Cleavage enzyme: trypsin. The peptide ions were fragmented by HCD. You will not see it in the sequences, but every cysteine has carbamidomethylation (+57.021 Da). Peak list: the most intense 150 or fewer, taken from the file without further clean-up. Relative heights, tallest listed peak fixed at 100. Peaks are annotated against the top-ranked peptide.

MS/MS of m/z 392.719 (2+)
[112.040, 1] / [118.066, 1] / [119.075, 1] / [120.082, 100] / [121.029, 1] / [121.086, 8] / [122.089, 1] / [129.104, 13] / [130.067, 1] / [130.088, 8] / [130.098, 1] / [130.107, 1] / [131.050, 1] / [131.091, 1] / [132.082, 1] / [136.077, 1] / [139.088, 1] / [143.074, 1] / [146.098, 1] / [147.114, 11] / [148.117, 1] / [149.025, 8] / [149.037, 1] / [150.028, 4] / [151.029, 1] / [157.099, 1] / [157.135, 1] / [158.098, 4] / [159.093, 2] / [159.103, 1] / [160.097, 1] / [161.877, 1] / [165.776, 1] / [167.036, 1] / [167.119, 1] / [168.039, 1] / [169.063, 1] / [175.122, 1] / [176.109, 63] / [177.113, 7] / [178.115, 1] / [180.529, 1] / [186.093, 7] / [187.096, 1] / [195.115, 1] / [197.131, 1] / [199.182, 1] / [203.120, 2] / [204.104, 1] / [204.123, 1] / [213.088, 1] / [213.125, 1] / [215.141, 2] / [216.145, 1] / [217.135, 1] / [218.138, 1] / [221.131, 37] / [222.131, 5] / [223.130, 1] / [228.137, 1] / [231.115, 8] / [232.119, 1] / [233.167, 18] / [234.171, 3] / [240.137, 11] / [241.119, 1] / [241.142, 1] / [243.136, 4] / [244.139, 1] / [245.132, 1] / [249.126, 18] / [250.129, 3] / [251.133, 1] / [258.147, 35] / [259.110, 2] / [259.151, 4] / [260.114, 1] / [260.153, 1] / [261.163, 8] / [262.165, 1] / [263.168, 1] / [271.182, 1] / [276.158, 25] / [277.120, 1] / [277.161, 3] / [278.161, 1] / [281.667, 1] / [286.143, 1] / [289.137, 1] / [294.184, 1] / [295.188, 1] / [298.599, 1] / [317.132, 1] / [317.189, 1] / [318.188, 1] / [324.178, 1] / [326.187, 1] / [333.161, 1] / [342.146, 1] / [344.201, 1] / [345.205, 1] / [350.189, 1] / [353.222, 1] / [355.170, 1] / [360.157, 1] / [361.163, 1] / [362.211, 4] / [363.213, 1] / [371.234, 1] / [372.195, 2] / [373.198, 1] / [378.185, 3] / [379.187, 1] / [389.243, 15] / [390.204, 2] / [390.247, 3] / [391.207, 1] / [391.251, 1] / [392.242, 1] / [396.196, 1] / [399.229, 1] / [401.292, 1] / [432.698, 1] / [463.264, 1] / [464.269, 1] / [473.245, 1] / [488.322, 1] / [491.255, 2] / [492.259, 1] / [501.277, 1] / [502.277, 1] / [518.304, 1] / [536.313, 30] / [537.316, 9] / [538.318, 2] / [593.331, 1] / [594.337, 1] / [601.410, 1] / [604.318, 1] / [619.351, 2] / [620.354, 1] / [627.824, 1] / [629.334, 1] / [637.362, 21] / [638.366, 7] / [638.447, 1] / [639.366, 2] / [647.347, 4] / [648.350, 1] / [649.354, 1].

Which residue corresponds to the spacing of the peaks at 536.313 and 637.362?
Subtraction gives 101.049, which matches the residue mass of threonine (T) (101.048).

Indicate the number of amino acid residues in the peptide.
6 residues.

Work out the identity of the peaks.
y1 +K 147.114
y2 +E 276.158
y3 +I 389.243
y4 +F 536.313
y5 +T 637.362
b2 +FT 249.126
b3 +F 396.196
y1-H2O 129.104
y1-NH3 130.088
y2-H2O 258.147
y3-H2O 371.234
y4-H2O 518.304
y5-H2O 619.351
b2-H2O 231.115
b3-H2O 378.185
a2 221.131
internal IE-CO 215.141
internal FI-CO 233.167
internal IE 243.136
internal FI 261.163
internal TFI-H2O 344.201
internal TFI 362.211
internal FIE-H2O 372.195
internal FIE 390.204
internal TFIE 491.255
immonium F 120.082
immonium F iso1 121.086
immonium F iso2 122.089
y1 iso1 148.117
internal IE-CO iso1 216.145
a2 iso1 222.131
b2-H2O iso1 232.119
internal FI-CO iso1 234.171
internal IE iso1 244.139
b2 iso1 250.129
b2 iso2 251.133
y2-H2O iso1 259.151
y2-H2O iso2 260.153
internal FI iso1 262.165
internal FI iso2 263.168
y2 iso1 277.161
internal TFI-H2O iso1 345.205
internal TFI iso1 363.213
internal FIE-H2O iso1 373.198
b3-H2O iso1 379.187
y3 iso1 390.247
internal FIE iso1 391.207
y3 iso2 391.251
internal TFIE iso1 492.259
y4 iso1 537.316
y4 iso2 538.318
y5-H2O iso1 620.354
y5 iso1 638.366
y5 iso2 639.366

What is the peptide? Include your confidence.
FTFIEK (99%)

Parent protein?
T-complex protein 1 subunit zeta (CCT6A, P40227), residues 360 to 365.

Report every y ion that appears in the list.
y1, y2, y3, y4 and y5.

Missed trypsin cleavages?
Zero.

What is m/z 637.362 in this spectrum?
The peak at m/z 637.362 is the ion y5, which here means the last 5 residues (TFIEK), charge 1+.